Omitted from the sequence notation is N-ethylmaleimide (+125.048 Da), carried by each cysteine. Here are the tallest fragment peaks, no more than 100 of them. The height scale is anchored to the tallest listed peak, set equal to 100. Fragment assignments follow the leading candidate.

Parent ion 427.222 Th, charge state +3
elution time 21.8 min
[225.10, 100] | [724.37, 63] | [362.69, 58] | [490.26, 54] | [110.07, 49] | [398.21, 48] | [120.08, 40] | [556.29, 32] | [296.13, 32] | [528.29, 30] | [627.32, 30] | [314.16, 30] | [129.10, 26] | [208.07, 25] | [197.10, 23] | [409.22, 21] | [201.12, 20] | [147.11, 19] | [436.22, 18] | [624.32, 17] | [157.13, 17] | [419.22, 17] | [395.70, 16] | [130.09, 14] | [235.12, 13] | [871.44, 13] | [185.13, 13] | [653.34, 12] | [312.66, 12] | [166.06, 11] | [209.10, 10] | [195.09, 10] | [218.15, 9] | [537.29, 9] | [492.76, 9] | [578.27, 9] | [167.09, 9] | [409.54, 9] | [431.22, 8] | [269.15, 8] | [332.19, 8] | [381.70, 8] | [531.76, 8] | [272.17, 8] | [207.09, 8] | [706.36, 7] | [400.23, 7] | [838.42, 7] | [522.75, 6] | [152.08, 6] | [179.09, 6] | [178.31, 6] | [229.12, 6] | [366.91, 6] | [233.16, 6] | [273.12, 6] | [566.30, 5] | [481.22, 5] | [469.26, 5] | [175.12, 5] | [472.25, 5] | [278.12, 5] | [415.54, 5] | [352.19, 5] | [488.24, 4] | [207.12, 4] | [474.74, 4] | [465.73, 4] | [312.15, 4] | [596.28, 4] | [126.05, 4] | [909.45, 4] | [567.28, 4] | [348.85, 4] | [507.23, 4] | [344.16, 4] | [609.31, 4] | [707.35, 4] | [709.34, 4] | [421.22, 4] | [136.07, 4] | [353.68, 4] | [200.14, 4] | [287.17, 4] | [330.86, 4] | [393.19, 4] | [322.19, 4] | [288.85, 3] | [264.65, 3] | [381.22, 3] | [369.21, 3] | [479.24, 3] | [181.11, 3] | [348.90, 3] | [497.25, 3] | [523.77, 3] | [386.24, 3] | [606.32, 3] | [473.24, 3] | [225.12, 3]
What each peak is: 147.11 y1 | 218.15 y2 | 332.19 y3 | 419.22 y4 | 490.26 y5 | 627.32 y6 | 314.16 y6^2 | 724.37 y7 | 362.69 y7^2 | 871.44 y8 | 436.22 y8^2 | 492.76 y9^2 | 528.29 y10^2 | 398.21 y11^3 | 225.10 b2 | 296.13 b3 | 409.22 b4 | 556.29 b5 | 653.34 b6 | 395.70 b7^2 | 431.22 b8^2 | 474.74 b9^2 | 531.76 b10^2 | 567.28 b11^2 | 129.10 y1-18 | 130.09 y1-17 | 200.14 y2-18 | 201.12 y2-17 | 472.25 y5-18 | 473.24 y5-17 | 609.31 y6-18 | 706.36 y7-18 | 353.68 y7-18^2 | 207.09 b2-18 | 278.12 b3-18 | 465.73 b9-18^2 | 522.75 b10-18^2 | 197.10 a2 | 381.22 a4 | 421.22 precursor-18^3 | 157.13 internal-AL-28 | 181.11 internal-HA-28 | 185.13 internal-AL | 207.12 internal-PH-28 | 209.10 internal-HA | 235.12 internal-PH | 273.12 internal-ASN | 322.19 internal-HAL | 344.16 internal-ASNA | 469.26 internal-HALF | 507.23 internal-PHASN | 578.27 internal-PHASNA | 110.07 H immonium | 120.08 F immonium
Sequence: SHALFPHASNAK
Conf.: high, 99%
Modifications: none
Molecular formula: C57H86N18O16
Calculated monoisotopic mass: 1278.6469 Da
Share of listed intensity explained: 78%
Bond coverage: 11 of 11
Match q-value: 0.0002

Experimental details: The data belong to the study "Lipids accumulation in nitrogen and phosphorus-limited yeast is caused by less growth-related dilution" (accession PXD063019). Organisms in this study: Yarrowia lipolytica and Rhodotorula toruloides. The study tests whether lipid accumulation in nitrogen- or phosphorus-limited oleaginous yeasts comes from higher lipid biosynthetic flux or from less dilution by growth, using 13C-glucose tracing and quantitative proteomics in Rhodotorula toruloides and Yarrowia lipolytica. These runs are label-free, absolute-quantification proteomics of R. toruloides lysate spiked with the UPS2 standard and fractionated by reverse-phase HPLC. Experimental condition: strain: IFO0880; material: cells; method: label-free data-dependent acquisition, Orbitrap Fusion Lumos. Protease used: trypsin. Fragmentation type: HCD.